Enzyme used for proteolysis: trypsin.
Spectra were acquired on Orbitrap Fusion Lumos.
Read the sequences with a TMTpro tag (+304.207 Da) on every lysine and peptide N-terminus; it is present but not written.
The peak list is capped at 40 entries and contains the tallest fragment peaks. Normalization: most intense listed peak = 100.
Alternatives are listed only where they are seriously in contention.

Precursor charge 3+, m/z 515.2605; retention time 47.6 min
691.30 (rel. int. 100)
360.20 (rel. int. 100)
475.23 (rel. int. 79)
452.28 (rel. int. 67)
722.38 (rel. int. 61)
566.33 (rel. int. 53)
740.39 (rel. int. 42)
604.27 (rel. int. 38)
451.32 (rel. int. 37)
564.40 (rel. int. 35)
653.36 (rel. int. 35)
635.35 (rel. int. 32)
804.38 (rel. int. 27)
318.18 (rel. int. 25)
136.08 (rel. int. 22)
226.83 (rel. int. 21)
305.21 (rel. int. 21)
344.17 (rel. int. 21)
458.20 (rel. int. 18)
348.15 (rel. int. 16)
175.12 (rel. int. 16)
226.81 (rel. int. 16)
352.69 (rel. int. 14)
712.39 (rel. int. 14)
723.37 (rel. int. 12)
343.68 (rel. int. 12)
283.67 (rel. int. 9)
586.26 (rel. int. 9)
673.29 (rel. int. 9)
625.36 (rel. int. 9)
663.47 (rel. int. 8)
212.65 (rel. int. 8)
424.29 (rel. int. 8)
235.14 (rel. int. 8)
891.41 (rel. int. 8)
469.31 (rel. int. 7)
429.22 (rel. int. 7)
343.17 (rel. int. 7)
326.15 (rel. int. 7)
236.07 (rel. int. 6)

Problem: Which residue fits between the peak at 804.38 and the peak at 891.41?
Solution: The distance between the peaks is 87.03, which fits the residue mass of serine (S), 87.03.

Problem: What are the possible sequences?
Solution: FNSSLSEDGQR
Reliability: secure

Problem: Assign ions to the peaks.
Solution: y1 = 175.12; whole tag = 305.21; y3-NH3 = 343.17; y3 = 360.20; a1 = 424.29; b1 = 452.28; y4-NH3 = 458.20; y4 = 475.23; b2 = 566.33; y5-H2O = 586.26; y5 = 604.27; a3 = 625.36; b3-H2O = 635.35; b3 = 653.36; y6-H2O = 673.29; y6 = 691.30; a4 = 712.39; b4-H2O = 722.38; b4 = 740.39; y7 = 804.38; y8 = 891.41

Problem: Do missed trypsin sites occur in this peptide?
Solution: Missed cleavages: none.

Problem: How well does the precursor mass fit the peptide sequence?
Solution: We calculate m/z 515.2606, so the error is -0.1 ppm.

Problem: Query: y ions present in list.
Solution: y1, y3, y4, y5, y6, y7 and y8.

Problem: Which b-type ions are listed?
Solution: b1, b2, b3 and b4.